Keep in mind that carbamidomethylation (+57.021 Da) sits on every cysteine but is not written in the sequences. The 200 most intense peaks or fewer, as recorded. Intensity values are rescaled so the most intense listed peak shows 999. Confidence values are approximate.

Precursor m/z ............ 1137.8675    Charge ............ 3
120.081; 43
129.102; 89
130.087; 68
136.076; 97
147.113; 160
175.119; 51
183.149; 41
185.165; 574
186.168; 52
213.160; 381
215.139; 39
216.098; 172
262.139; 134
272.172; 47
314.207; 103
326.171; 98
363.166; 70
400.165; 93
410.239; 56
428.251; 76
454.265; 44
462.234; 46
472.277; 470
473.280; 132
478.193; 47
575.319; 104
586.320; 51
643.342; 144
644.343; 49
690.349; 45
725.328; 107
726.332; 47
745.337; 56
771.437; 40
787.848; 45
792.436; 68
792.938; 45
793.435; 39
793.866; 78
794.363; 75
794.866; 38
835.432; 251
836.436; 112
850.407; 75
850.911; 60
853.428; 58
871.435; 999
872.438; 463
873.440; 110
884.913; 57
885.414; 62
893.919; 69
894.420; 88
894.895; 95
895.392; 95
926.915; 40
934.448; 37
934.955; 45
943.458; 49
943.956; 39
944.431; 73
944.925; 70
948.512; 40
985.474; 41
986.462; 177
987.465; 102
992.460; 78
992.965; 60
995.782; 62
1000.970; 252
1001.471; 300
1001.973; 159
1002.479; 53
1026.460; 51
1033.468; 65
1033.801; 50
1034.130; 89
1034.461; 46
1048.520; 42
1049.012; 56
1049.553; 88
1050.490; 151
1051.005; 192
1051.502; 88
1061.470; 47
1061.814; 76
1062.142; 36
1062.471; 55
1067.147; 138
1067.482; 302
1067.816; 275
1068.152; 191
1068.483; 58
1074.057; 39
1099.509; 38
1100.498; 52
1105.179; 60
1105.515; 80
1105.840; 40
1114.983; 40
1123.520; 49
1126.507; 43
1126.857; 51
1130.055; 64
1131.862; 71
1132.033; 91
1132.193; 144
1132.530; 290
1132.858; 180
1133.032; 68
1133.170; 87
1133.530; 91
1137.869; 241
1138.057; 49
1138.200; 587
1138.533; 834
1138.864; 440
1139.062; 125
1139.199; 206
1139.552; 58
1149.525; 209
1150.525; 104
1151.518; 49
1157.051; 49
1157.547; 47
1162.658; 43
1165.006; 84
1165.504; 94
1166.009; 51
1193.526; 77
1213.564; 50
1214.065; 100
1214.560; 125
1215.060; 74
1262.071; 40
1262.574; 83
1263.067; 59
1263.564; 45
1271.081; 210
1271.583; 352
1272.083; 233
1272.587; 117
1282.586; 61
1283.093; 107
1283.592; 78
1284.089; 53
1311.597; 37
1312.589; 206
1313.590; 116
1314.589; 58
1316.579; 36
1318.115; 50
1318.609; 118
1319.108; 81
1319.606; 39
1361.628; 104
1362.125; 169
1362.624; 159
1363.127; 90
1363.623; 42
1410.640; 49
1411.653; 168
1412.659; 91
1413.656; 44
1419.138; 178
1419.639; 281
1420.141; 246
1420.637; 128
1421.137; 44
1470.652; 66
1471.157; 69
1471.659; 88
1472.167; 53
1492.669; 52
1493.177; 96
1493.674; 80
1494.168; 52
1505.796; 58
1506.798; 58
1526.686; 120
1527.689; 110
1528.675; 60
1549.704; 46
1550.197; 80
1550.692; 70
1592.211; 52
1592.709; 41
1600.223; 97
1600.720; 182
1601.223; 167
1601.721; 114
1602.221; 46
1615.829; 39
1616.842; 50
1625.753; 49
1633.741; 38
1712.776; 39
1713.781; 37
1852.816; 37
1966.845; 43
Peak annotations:
147.113  y1 +K
262.139  y2 +D
472.277  y4 +PL
586.320  y5 +N
643.342  y6 +G
871.435  y8 +PM
986.462  y9 +D
1149.525  y10 +Y
1312.589  y11 +Y
1411.653  y12 +V
1526.686  y13 +D
1625.753  y14 +V
1712.776  y15 +S
1048.520  y18^2+ +RNL
1214.065  y21^2+ +DTD
1282.586  y22^2+ +H
1318.115  y23^2+ +A
1361.628  y24^2+ +S
1419.138  y25^2+ +N[Deamidated]
1492.669  y26^2+ +F
1549.704  y27^2+ +N
1033.468  y27^3+
1600.223  y28^2+ +T
1067.147  y28^3+
213.160  b2 +VI
314.207  b3 +T
428.251  b4 +N
575.319  b5 +F
690.349  b6 +N[Deamidated]
985.474  b9 +SAH
1100.498  b10 +D
1316.579  b12 +TD
793.866  b14^2+ +RN
850.407  b15^2+ +L
893.919  b16^2+ +S
943.458  b17^2+ +V
1000.970  b18^2+ +D
1050.490  b19^2+ +V
1132.033  b20^2+ +Y
1213.564  b21^2+ +Y
1271.081  b22^2+ +D
1470.652  b26^2+
129.102  y1-H2O
130.087  y1-NH3
454.265  y4-H2O
853.428  y8-H2O
1410.640  y25-NH3^2+
410.239  b4-H2O
884.913  b16-H2O^2+
934.448  b17-H2O^2+
992.460  b18-NH3^2+
1123.520  b20-NH3^2+
1262.071  b22-H2O^2+
1262.574  b22-NH3^2+
185.165  a2
1131.862  p-H2O^3+
1137.869  p^3+
215.139  int IT
216.098  int TN
326.171  int PLD
363.166  int TNF
400.165  int PMGN
478.193  int TNFN[Deamidated]
120.081  imm F
136.076  imm Y
186.168  a2 isotope
473.280  y4 isotope
644.343  y6 isotope
794.363  b14^2+ isotope
794.866  b14^2+ 2nd isotope
850.911  b15^2+ isotope
872.438  y8 isotope
873.440  y8 2nd isotope
885.414  b16-H2O^2+ isotope
894.420  b16^2+ isotope
934.955  b17-H2O^2+ isotope
943.956  b17^2+ isotope
987.465  y9 isotope
992.965  b18-NH3^2+ isotope
1001.471  b18^2+ isotope
1001.973  b18^2+ 2nd isotope
1002.479  b18^2+ 3rd isotope
1033.801  y27^3+ isotope
1034.130  y27^3+ 2nd isotope
1034.461  y27^3+ 3rd isotope
1067.482  y28^3+ isotope
1067.816  y28^3+ 2nd isotope
1068.152  y28^3+ 3rd isotope
1132.193  p-H2O^3+ isotope
1132.530  p-H2O^3+ 2nd isotope
1132.858  p-H2O^3+ 3rd isotope
1138.200  p^3+ isotope
1138.533  p^3+ 2nd isotope
1138.864  p^3+ 3rd isotope
1150.525  y10 isotope
1214.560  y21^2+ isotope
1215.060  y21^2+ 2nd isotope
1263.067  b22-NH3^2+ isotope
1263.564  b22-NH3^2+ 2nd isotope
1271.583  b22^2+ isotope
1272.083  b22^2+ 2nd isotope
1272.587  b22^2+ 3rd isotope
1283.093  y22^2+ isotope
1283.592  y22^2+ 2nd isotope
1284.089  y22^2+ 3rd isotope
1313.590  y11 isotope
1314.589  y11 2nd isotope
1318.609  y23^2+ isotope
1319.108  y23^2+ 2nd isotope
1319.606  y23^2+ 3rd isotope
1362.125  y24^2+ isotope
1362.624  y24^2+ 2nd isotope
1363.127  y24^2+ 3rd isotope
1412.659  y12 isotope
1413.656  y12 2nd isotope
1419.639  y25^2+ isotope
1420.141  y25^2+ 2nd isotope
1420.637  y25^2+ 3rd isotope
1471.157  b26^2+ isotope
1471.659  b26^2+ 2nd isotope
1472.167  b26^2+ 3rd isotope
1493.177  y26^2+ isotope
1493.674  y26^2+ 2nd isotope
1494.168  y26^2+ 3rd isotope
1527.689  y13 isotope
1550.197  y27^2+ isotope
1550.692  y27^2+ 2nd isotope
1600.720  y28^2+ isotope
1601.223  y28^2+ 2nd isotope
1601.721  y28^2+ 3rd isotope
1713.781  y15 isotope
Top candidate: VITNFN[Deamidated]SAHDTDRNLSVDVYYDPMGNPLDK, probability 99%
Molecular formula: C148H223N39O52S | Monoisotopic mass: 3410.5725 Da | Residues whose order the peaks leave open: V1-I2, T11-D12, R13-N14, P23-M24, P27-L28

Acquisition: Organism of origin: Homo sapiens. Experimental condition: material: saliva; clinical group: healthy; fraction: 8. Digested with trypsin. These are HCD spectra.